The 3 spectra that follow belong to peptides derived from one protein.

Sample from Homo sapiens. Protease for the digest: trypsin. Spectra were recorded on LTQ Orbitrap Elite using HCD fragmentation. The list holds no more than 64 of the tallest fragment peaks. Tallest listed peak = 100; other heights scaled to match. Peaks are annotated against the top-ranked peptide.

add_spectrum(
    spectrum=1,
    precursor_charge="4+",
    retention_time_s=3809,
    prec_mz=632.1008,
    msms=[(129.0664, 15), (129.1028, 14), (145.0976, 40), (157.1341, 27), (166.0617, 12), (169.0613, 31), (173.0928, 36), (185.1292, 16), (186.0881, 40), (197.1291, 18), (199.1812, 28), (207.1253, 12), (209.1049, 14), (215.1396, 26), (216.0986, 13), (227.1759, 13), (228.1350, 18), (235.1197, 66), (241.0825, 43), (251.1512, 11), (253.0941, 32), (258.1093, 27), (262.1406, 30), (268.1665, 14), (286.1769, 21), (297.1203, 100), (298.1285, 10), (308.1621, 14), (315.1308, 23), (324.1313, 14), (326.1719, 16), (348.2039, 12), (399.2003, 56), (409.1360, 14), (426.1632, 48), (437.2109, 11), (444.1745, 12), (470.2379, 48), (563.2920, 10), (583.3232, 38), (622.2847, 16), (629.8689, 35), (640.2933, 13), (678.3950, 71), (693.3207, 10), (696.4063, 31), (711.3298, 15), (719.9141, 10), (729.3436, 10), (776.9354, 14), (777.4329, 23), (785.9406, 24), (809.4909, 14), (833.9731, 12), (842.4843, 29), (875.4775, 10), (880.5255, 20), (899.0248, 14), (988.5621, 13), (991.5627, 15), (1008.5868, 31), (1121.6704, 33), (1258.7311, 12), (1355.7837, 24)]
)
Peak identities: 262.1406 (y2) | 399.2003 (y3) | 470.2379 (y4) | 583.3232 (y5) | 696.4063 (y6) | 809.4909 (y7) | 880.5255 (y8) | 1008.5868 (y9) | 1121.6704 (y10) | 1258.7311 (y11) | 629.8689 (y11²⁺) | 1355.7837 (y12) | 678.3950 (y12²⁺) | 785.9406 (y14²⁺) | 842.4843 (y15²⁺) | 899.0248 (y16²⁺) | 315.1308 (b3) | 444.1745 (b4) | 729.3436 (b7) | 129.1028 (y1-H2O) | 991.5627 (y9-NH3) | 719.9141 (y13-H2O²⁺) | 776.9354 (y14-H2O²⁺) | 777.4329 (y14-NH3²⁺) | 833.9731 (y15-NH3²⁺) | 169.0613 (b2-H2O) | 297.1203 (b3-H2O) | 426.1632 (b4-H2O) | 640.2933 (b6-H2O) | 711.3298 (b7-H2O) | 145.0976 (int. TA-CO) | 157.1341 (int. AL-CO) | 173.0928 (int. TA) | 185.1292 (int. AL) | 186.0881 (int. GQ) | 197.1291 (int. LT-H2O) | 199.1812 (int. LL-CO) | 207.1253 (int. PH-CO) | 209.1049 (int. AH) | 215.1396 (int. LT) | 216.0986 (int. NT) | 227.1759 (int. LL) | 228.1350 (int. LN) | 235.1197 (int. PH) | 251.1512 (int. HI) | 253.0941 (int. HD) | 258.1093 (int. QE) | 268.1665 (int. LTA-H2O) | 286.1769 (int. LTA) | 324.1313 (int. AHD) | 348.2039 (int. PHI)
First choice: EGQELTALLNTPHIQALLLAHDK
Confidence: firm
Also possible: none

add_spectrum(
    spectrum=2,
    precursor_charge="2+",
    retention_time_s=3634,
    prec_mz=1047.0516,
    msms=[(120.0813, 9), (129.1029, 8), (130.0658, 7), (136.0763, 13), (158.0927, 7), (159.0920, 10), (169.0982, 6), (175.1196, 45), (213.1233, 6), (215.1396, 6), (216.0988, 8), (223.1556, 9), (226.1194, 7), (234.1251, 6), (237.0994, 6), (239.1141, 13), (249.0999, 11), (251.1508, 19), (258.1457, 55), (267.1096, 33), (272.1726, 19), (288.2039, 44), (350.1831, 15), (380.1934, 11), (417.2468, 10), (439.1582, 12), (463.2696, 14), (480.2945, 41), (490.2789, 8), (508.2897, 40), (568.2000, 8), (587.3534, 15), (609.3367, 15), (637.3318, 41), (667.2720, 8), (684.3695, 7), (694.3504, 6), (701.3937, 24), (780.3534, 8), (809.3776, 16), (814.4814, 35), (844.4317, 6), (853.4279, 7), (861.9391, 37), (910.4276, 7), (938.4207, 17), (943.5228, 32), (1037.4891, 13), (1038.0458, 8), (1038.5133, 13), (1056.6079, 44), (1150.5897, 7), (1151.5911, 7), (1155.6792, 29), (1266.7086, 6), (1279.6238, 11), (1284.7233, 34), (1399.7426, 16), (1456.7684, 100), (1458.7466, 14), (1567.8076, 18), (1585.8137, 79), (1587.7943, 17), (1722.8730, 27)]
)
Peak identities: 175.1196 (y1) | 288.2039 (y2) | 417.2468 (y3) | 587.3534 (y5) | 701.3937 (y6) | 814.4814 (y7) | 943.5228 (y8) | 1056.6079 (y9) | 1155.6792 (y10) | 1284.7233 (y11) | 1399.7426 (y12) | 1456.7684 (y13) | 1585.8137 (y14) | 1722.8730 (y15) | 861.9391 (y15²⁺) | 258.1457 (b3) | 508.2897 (b5) | 637.3318 (b6) | 694.3504 (b7) | 809.3776 (b8) | 938.4207 (b9) | 1037.4891 (b10) | 1279.6238 (b12) | 158.0927 (y1-NH3) | 684.3695 (y6-NH3) | 1266.7086 (y11-H2O) | 1567.8076 (y14-H2O) | 853.4279 (y15-NH3²⁺) | 490.2789 (b5-H2O) | 480.2945 (a5) | 609.3367 (a6) | 910.4276 (a9) | 1038.0458 (p-H2O²⁺) | 223.1556 (int. LH-CO) | 239.1141 (int. HE-CO) | 249.0999 (int. HE-H2O) | 251.1508 (int. LH) | 267.1096 (int. HE) | 380.1934 (int. LHE) | 439.1582 (int. HEGD)
First choice: SGLLHEGDEVLEINGIEIR
Confidence: firm
Also possible: none

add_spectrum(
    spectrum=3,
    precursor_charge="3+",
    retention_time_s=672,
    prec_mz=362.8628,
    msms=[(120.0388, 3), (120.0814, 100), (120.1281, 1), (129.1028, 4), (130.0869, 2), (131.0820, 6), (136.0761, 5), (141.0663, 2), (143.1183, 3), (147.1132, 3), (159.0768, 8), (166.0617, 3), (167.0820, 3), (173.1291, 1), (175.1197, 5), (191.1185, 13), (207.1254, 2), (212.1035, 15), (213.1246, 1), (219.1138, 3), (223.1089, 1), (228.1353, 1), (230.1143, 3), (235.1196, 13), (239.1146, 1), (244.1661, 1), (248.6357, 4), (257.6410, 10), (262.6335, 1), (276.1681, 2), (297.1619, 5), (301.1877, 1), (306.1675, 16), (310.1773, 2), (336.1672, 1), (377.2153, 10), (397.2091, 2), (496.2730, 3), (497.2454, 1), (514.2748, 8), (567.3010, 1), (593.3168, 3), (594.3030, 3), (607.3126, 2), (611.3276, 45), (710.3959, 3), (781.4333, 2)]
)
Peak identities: 175.1197 (y1) | 276.1681 (y2) | 377.2153 (y3) | 514.2748 (y4) | 257.6410 (y4²⁺) | 611.3276 (y5) | 306.1675 (y5²⁺) | 710.3959 (y6) | 781.4333 (y7) | 219.1138 (b2) | 497.2454 (y4-NH3) | 248.6357 (y4-H2O²⁺) | 593.3168 (y5-H2O) | 594.3030 (y5-NH3) | 297.1619 (y5-H2O²⁺) | 191.1185 (a2) | 131.0820 (int. AS-CO) | 141.0663 (int. AS-H2O) | 159.0768 (int. AS) | 207.1254 (int. PH-CO) | 212.1035 (int. ASA-H2O) | 230.1143 (int. ASA) | 235.1196 (int. PH) | 239.1146 (int. HT) | 336.1672 (int. PHT) | 120.0814 (imm. F)
First choice: FASAVPHTTR
Confidence: firm
Also possible: none

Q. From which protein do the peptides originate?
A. Protein PALS1 (PALS1, Q8N3R9).

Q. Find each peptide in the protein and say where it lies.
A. EGQELTALLNTPHIQALLLAHDK (204-226), SGLLHEGDEVLEINGIEIR (292-310), FASAVPHTTR (507-516).

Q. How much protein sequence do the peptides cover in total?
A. 8% (52 of 675 residues).